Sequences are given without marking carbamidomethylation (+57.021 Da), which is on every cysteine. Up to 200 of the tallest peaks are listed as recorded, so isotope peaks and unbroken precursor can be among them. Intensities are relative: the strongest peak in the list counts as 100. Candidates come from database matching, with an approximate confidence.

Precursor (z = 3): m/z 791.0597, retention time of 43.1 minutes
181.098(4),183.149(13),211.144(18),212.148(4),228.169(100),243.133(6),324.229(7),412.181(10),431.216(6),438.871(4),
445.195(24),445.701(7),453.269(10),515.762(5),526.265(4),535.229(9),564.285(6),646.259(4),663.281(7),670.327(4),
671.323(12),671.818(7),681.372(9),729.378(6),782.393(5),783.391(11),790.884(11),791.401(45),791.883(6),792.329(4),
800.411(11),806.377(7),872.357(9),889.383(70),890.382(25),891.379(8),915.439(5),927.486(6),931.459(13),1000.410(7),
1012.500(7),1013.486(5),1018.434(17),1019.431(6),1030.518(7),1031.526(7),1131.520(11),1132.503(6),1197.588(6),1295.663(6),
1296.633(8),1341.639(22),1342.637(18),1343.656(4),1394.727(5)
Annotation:
- internal-PL-CO, 183.149
- internal-PL, 211.144
- internal-PL iso1, 212.148
- internal-EL, 243.133
- internal-PLI, 324.229
- b4, 431.216
- y7++, 445.195
- y7++ iso1, 445.701
- internal-PLIE, 453.269
- y4, 535.229
- y5-NH3, 646.259
- y5, 663.281
- y11++, 671.323
- b7, 729.378
- b8-H2O, 782.393
- b8-NH3, 783.391
- b8, 800.411
- y7-NH3, 872.357
- y7, 889.383
- y7 iso1, 890.382
- y7 iso2, 891.379
- b9, 931.459
- y8-H2O, 1000.410
- b10-H2O, 1012.500
- b10-NH3, 1013.486
- y8, 1018.434
- y8 iso1, 1019.431
- b10, 1030.518
- b10 iso1, 1031.526
- y9, 1131.520
- y11, 1341.639
- y11 iso1, 1342.637
Proposed sequence: TSELLNAAMVPLIEPEQCNNK - high, 99%
Modifications: only the fixed ones
Intensity explained: 59%
Backbone bonds with an ion: 10 of 20
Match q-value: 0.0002
Measured neutral mass: 2370.157 Da
Stretches of unproven order: T1-L4, L5-A7, P11-L12, P15-E16, C18-K21

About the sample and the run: The sample derives from Equus caballus. Sample conditions: material: spermatozoa (semen pellet). Digestion protease: trypsin. Fragmentation was carried out by HCD, with Q Exactive HF as the instrument.